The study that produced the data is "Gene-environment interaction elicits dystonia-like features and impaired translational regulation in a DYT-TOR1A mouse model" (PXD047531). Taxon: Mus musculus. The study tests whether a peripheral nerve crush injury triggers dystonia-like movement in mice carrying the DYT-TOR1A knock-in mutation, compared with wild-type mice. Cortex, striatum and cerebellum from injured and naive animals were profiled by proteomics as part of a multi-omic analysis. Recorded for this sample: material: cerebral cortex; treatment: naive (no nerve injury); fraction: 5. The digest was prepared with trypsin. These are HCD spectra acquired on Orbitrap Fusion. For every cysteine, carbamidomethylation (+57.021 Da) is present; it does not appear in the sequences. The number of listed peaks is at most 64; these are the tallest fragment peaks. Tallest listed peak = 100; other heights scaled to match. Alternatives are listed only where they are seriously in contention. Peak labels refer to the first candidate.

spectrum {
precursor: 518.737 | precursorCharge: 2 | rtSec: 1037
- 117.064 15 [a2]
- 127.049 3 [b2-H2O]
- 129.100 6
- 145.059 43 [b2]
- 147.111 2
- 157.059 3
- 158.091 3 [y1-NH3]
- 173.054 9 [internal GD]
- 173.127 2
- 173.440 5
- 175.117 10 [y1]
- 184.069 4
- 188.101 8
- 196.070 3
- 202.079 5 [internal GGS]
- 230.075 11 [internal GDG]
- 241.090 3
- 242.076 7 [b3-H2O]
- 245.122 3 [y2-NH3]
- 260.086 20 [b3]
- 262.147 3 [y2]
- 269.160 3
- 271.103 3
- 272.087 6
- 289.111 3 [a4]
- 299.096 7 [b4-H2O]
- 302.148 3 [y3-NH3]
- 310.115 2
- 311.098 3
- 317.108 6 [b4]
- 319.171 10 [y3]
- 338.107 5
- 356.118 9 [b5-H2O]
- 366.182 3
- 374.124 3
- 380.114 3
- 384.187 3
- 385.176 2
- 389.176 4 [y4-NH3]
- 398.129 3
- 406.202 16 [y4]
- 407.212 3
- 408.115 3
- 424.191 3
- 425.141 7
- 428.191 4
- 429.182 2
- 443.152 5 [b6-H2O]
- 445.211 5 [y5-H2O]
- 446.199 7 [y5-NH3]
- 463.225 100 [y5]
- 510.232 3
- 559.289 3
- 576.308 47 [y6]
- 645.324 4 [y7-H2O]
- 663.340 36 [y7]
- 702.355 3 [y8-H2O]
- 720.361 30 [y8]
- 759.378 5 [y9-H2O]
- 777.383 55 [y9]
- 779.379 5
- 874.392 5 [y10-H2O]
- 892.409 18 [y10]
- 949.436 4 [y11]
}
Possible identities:
* SGDGGSLGSGSR: 0.99
Calculated mass: 1035.4581 Da
Intensity explained: 83%
Backbone bonds with an ion: 11 of 11
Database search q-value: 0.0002
Source protein: Protein CDV3 (Cdv3, Q4VAA2)
Protein positions: 58-69
Precursor neutral mass: 1035.459 Da
Order not shown by the fragments: none